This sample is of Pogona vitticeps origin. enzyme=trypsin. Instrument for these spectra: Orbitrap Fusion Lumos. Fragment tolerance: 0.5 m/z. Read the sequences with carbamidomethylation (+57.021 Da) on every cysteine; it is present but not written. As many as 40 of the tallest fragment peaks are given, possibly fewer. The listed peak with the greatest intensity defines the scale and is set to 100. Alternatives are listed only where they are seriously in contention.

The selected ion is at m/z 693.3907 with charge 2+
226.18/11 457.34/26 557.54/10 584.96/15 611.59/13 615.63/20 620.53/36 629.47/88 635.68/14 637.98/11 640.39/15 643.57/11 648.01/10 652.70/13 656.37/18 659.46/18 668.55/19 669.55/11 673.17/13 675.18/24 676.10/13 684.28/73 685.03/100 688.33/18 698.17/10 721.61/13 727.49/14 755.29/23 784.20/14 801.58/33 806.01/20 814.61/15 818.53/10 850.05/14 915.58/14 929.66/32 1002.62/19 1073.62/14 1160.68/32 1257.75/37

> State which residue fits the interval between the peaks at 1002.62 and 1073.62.
Measured gap 71.00 versus residue mass 71.04: a match to alanine (A).

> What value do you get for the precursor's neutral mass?
1384.767 Da, the result of (m/z minus 1.00728) times 2.

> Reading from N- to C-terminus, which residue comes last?
Lysine, written K.

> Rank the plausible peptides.
KPSASTSAAKPAAAK
Confidence: 0.99
Lower-ranked matches: n/a

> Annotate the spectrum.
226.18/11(b2) 457.34/26(y5) 557.54/10(unassigned) 584.96/15(b13++) 611.59/13(unassigned) 615.63/20(unassigned) 620.53/36(b14++ or y14-H2O++) 629.47/88(y14++) 635.68/14(unassigned) 637.98/11(unassigned) 640.39/15(unassigned) 643.57/11(unassigned) 648.01/10(unassigned) 652.70/13(unassigned) 656.37/18(y7) 659.46/18(b7) 668.55/19(unassigned) 669.55/11(unassigned) 673.17/13(unassigned) 675.18/24(unassigned) 676.10/13(unassigned) 684.28/73(p-H2O++) 685.03/100(unassigned) 688.33/18(unassigned) 698.17/10(unassigned) 721.61/13(unassigned) 727.49/14(y8) 755.29/23(unassigned) 784.20/14(unassigned) 801.58/33(b9) 806.01/20(unassigned) 814.61/15(y9) 818.53/10(unassigned) 850.05/14(unassigned) 915.58/14(y10) 929.66/32(b10) 1002.62/19(y11) 1073.62/14(y12) 1160.68/32(y13) 1257.75/37(y14)

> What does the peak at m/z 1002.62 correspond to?
m/z 1002.62 corresponds to y11, i.e. the last 11 residues (STSAAKPAAAK), charge 1+.

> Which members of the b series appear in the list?
b2, b7, b9, b10 and b13.

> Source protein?
Microtubule-associated protein (LOC110082539, A0ABM5GME4), residues 2059 to 2073.